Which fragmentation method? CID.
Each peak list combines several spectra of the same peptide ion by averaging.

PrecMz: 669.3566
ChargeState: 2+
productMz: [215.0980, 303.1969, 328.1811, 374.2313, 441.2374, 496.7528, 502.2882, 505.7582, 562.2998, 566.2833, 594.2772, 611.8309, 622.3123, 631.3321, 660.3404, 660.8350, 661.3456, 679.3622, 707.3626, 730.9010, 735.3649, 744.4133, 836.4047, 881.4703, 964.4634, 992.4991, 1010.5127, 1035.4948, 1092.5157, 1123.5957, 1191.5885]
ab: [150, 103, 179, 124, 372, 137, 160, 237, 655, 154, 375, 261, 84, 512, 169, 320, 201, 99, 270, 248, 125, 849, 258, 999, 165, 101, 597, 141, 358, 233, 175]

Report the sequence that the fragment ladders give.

Precursor at m/z 669.3566 and 2+, hence neutral mass 1336.699 Da.

Here is the y series, read from the C-terminus and starting from water plus a proton (19.018):
y 303.1969: +284.1791 = a gap that fits K + R, or Q + R (order open)
y 374.2313: +71.0344 = A
y 502.2882: +128.0569 = Q
y 631.3321: +129.0439 = E
y 744.4133: +113.0812 = L/I
y 881.4703: +137.0570 = H
y 1010.5127: +129.0424 = E
y 1123.5957: +113.0830 = L/I
The whole peptide (MH+) lies 214.11 above the last y ion, matching a gap that fits D + V (order open)

b series (read from the N-terminus; start 1.007, a proton):
b2 215.0980: +214.0907 = a gap that fits D + V (order open)
b3 328.1811: +113.0831 = L/I
b5 594.2772: +266.0961 = a gap that fits E + H (order open)
b6 707.3626: +113.0854 = L/I
b7 836.4047: +129.0421 = E
b8 964.4634: +128.0587 = Q
b9 1035.4948: +71.0314 = A
b10 1092.5157: +57.0209 = G
b11 1191.5885: +99.0728 = V
MH+ - H2O - last b ion: 128.11 = K

So far the sequence reads [214.0907]LEHLEQAGVK, with masses in place of the unread parts. I and L are not distinguished.

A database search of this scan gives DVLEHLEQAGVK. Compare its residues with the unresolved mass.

- DV: calculated 214.095, observed 214.0907
Peptide mass: 1336.699 Da (calculated).

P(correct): 99%
Assignments: [(215.0980, "b2"), (303.1969, "y3"), (328.1811, "b3"), (374.2313, "y4"), (441.2374, "y8^2"), (496.7528, "y9-18^2"), (502.2882, "y5"), (505.7582, "y9^2"), (562.2998, "y10^2"), (566.2833, "a5"), (594.2772, "b5"), (611.8309, "y11^2"), (631.3321, "y6"), (660.3404, "precursor-18^2"), (660.8350, "precursor-17^2"), (661.3456, "precursor-17^2 M+1"), (679.3622, "a6"), (707.3626, "b6"), (744.4133, "y7"), (836.4047, "b7"), (881.4703, "y8"), (964.4634, "b8"), (992.4991, "y9-18"), (1010.5127, "y9"), (1035.4948, "b9"), (1092.5157, "b10"), (1123.5957, "y10"), (1191.5885, "b11")]